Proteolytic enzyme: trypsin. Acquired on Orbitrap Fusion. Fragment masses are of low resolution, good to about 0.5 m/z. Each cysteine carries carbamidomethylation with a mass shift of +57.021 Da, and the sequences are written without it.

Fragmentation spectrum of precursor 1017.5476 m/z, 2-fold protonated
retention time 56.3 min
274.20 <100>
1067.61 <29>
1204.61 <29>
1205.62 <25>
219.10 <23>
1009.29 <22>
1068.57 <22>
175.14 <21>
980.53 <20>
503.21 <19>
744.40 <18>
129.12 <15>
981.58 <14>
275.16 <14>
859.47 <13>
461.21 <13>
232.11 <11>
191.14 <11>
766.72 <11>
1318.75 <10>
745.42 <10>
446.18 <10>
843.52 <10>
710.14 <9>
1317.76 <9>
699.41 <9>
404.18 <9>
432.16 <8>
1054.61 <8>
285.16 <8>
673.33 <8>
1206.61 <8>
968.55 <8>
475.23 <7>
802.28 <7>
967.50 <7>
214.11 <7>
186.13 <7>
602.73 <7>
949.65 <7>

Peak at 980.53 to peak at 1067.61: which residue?
A gap of 87.08 fits serine (S), residue mass 87.03.

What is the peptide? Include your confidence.
AFVNALTLHSHVANIGDVR
Confidence: 99%
Could also be: none in contention

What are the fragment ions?
y1 175.14
a2 191.14
b2 219.10
y2 274.20
a4 404.18
b4 432.16
y4 446.18
a5 475.23
b5 503.21
y11^2+ 602.73
y6 673.33
b7-H2O 699.41
y13^2+ 710.14
y7 744.40
y7 M+1 745.42
y14^2+ 766.72
y15^2+ 802.28
y8 843.52
b9-H2O 949.65
b9 967.50
y9 980.53
y9 M+1 981.58
b10 1054.61
y10 1067.61
y10 M+1 1068.57
y11 1204.61
y11 M+1 1205.62
y12 1317.76

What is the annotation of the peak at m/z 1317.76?
The identity of the m/z 1317.76 peak is y12: the last 12 residues (LHSHVANIGDVR), charge 1+.

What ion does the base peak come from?
The identity of the m/z 274.20 peak is y2: the last 2 residues (VR), charge 1+.

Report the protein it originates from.
O-acetylhomoserine sulfhydrylase (MSMEG_1652, A0QSZ1), residues 360 to 378.

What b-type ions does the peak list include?
b2, b4, b5, b9 and b10.